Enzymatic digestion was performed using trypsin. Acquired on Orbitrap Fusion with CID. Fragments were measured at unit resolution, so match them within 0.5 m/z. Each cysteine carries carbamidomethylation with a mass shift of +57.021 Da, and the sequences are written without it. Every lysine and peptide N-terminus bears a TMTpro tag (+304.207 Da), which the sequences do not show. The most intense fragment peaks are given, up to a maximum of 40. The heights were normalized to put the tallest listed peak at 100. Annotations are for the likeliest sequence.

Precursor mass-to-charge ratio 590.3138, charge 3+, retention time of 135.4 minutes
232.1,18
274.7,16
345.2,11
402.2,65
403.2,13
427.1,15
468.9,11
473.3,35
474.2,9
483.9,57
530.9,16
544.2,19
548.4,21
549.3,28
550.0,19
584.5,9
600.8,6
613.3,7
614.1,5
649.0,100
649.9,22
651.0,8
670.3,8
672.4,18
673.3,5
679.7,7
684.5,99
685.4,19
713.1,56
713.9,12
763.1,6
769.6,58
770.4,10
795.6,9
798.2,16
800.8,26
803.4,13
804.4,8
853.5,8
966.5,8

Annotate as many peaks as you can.
232.1 (y2 +GR); 345.2 (y3 +L); 402.2 (y4 +G); 473.3 (y5 +A); 803.4 (y8 +MQA); 853.5 (b5); 966.5 (b6 +L); 483.9 (b6^2); 549.3 (b7^2 +M); 613.3 (b8^2 +Q); 649.0 (b9^2 +A); 684.5 (b10^2 +A); 713.1 (b11^2 +G); 769.6 (b12^2 +L); 798.2 (b13^2 +G); 544.2 (y6 or b3-H2O); 672.4 (y7 or b4-H2O); 584.5 (precursor-H2O^3); 403.2 (y4 M+1); 474.2 (y5 M+1); 804.4 (y8 M+1)

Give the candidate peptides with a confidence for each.
EGAQYLMQAAGLGR
Estimated confidence: very strong